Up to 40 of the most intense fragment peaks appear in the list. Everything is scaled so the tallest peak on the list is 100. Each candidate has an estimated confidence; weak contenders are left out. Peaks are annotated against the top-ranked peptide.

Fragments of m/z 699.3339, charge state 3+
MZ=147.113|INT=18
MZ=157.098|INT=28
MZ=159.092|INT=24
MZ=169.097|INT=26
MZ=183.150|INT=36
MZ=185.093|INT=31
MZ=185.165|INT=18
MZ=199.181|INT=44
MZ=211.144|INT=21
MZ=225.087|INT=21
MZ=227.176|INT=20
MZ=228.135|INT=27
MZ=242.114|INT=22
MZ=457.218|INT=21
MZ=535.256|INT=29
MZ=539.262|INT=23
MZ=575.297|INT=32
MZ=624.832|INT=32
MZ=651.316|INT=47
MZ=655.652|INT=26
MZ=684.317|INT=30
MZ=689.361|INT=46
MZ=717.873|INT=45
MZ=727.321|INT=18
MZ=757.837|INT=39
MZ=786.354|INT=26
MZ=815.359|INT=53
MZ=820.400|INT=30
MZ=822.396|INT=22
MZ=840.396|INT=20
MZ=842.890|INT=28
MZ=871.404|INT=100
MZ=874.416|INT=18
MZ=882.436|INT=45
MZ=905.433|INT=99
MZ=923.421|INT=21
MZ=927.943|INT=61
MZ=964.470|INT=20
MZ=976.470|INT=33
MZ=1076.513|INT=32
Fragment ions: no ion series assigned
Putative IDs: no peptide assigned

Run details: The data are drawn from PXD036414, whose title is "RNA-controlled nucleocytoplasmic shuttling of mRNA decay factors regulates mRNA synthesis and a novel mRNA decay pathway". Derived from Saccharomyces cerevisiae. Conditions of this sample: treatment: anti-FLAG pull-down (bait Xrn1-FLAG); extract: SDS-PAGE in-gel tryptic digest. The peptides result from digestion with trypsin. The spectra come from Q Exactive, and fragmentation was by HCD.